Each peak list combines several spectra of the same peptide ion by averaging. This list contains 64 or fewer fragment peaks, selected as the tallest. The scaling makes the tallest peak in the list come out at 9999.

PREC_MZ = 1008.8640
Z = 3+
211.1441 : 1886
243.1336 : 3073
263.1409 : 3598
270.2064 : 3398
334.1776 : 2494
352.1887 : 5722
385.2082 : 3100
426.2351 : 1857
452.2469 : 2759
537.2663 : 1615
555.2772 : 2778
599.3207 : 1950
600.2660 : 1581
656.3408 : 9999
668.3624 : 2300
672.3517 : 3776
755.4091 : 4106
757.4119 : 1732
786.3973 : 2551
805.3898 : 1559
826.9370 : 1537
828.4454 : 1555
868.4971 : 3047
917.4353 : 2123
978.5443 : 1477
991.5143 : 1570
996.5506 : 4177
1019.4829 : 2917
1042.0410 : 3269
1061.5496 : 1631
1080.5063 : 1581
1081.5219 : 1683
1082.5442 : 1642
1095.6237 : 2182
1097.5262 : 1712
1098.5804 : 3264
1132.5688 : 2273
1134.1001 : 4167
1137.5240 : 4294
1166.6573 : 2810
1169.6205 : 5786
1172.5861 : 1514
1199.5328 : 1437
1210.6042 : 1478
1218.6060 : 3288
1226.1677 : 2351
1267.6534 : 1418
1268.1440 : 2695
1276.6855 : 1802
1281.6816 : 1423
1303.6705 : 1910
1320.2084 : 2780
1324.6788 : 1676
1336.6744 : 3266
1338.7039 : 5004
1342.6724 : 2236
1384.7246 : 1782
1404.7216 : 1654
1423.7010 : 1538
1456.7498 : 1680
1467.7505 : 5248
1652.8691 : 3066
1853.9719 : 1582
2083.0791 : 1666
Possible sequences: {"AALESTLAAITESLK(cm)EGDAVQLVGFGTFK": 0.99}
Modifications: carboxymethylation on K15
Theoretical neutral mass: 3023.5703 Da
Intensity explained: 35%
Backbone bonds with an ion: 15 of 28
Taxon: Escherichia coli
Marked peaks:
| m/z | ion |
|---|---|
| 656.3408 | y6+ |
| 1467.7505 | y14+ |
| 1338.7039 | y13+ |
| 996.5506 | y9+ |
| 755.4091 | y7+ |
| 385.2082 | b4+ |
| 868.4971 | y8+ |
| 1166.6573 | y11+ |
| 555.2772 | b6-H2O+ |
| 452.2469 | y4+ |
| 668.3624 | b7-H2O+ |
| 1095.6237 | y10+ |
| 599.3207 | y5+ |
| 426.2351 | y8-NH3++ |
| 757.4119 | b8+ |
| 1853.9719 | y17+ |
| 828.4454 | b9+ |
| 978.5443 | y9-H2O+ |
| 1281.6816 | y12+ |

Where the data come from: The sample comes from Escherichia coli. Spectra were acquired by HCD fragmentation.